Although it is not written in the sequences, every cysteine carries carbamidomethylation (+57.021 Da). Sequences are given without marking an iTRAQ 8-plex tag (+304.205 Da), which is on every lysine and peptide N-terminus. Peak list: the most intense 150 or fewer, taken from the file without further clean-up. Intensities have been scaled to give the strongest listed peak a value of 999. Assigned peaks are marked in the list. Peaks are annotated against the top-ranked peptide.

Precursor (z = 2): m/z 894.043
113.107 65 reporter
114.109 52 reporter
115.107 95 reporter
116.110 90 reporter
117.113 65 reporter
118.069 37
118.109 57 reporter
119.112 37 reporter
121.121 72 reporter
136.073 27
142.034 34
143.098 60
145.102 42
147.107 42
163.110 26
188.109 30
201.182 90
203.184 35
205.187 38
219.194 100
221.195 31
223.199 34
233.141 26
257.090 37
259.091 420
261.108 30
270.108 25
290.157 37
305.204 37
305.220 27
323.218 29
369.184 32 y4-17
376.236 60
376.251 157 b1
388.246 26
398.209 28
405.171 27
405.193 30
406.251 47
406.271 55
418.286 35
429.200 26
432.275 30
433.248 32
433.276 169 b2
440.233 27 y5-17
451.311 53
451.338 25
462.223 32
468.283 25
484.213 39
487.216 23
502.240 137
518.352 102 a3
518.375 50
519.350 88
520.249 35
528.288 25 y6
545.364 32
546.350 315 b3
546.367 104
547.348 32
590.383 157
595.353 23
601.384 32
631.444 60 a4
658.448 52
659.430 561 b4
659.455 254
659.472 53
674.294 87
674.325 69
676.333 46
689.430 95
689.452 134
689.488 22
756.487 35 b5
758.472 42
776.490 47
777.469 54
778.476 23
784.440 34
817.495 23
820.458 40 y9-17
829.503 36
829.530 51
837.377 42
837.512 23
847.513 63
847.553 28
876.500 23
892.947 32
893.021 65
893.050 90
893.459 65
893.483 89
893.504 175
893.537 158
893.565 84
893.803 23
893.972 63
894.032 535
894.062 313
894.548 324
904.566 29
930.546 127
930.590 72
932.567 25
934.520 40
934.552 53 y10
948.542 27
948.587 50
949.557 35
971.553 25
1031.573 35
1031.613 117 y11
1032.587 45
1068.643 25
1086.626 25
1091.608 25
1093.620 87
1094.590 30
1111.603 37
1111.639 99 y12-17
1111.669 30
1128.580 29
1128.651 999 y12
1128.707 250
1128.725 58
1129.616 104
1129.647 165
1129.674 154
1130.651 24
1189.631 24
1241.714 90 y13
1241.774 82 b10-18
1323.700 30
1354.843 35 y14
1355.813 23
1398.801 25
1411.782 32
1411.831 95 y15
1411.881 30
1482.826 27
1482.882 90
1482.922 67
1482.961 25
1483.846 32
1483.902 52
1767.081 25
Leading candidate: AGLLPPPPIVAAGGPR
ID confidence: 90%
Mods: only the fixed ones; Formula: C76[13C]7H139N22[15N]O20; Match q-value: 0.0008; Neutral mass: 1786.071 Da; Order not shown by the fragments: P7-V10, A11-R16

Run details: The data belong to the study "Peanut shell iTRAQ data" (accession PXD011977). The specimen is from Arachis hypogaea. Sample conditions: run type: fraction series; material: shell; extract: high-pH reversed-phase peptide fraction; itraq channels: mixed treatment conditions. Protease for the digest: trypsin. Instrument = TripleTOF 5600.